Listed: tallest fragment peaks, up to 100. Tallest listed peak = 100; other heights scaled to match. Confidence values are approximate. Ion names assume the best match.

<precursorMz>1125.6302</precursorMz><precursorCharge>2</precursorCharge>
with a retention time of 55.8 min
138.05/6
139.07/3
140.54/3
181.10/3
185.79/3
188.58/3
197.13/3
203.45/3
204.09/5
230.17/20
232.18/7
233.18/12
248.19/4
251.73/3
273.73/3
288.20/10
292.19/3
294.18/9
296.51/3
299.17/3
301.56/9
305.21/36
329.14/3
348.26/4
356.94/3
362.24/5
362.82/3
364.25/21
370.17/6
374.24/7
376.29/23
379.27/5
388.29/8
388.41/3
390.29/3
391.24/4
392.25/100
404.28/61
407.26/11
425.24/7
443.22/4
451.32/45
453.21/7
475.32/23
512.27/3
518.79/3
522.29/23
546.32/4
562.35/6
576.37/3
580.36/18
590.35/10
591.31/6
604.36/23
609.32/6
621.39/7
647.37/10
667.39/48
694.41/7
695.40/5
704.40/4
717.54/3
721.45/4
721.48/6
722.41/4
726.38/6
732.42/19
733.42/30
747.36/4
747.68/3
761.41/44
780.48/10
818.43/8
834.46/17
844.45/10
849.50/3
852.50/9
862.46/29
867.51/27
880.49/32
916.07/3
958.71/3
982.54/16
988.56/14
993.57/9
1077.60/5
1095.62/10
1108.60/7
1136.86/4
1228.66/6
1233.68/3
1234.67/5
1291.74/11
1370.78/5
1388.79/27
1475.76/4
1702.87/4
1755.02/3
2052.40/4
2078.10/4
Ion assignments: [(451.32, "y1 +K[TMTpro]"), (580.36, "y2 +E"), (667.39, "y3 +S"), (780.48, "y4 +I"), (867.51, "y5 +S"), (982.54, "y6 +D"), (1095.62, "y7 +I"), (1291.74, "y9 +PV"), (1388.79, "y10 +P"), (392.25, "b1 +[TMTpro]-S"), (590.35, "b3 +PT"), (647.37, "b4 +G"), (761.41, "b5 +N"), (862.46, "b6 +T"), (849.50, "y5-H2O"), (1370.78, "y10-H2O"), (844.45, "b6-H2O"), (364.25, "a1"), (562.35, "a3"), (834.46, "a6"), (197.13, "int PV"), (294.18, "int PPV"), (370.17, "int PTGN"), (407.26, "int PPVI"), (425.24, "int PVID"), (512.27, "int PVIDS"), (522.29, "int PPVID"), (609.32, "int PPVIDS"), (305.21, "intact tag")]
Sequence: [TMTpro]-SPTGNTPPVIDSISEK[TMTpro]
Confidence: very strong
Also possible: nothing close
Modified residues: a TMTpro tag on the N-terminus and a TMTpro tag on K16
Mass error: +2.6 ppm
Explained intensity: 51%
Backbone bonds with an ion: 13 of 15
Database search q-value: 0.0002
From protein: Adenomatous polyposis coli protein (Apc, P70478)
Residues: 2674-2689

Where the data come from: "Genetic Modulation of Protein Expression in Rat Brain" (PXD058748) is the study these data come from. This sample is of Rattus norvegicus origin. Experimental condition: material: whole brain. Proteolysis: trypsin. MS/MS on Orbitrap Fusion, fragmentation by HCD.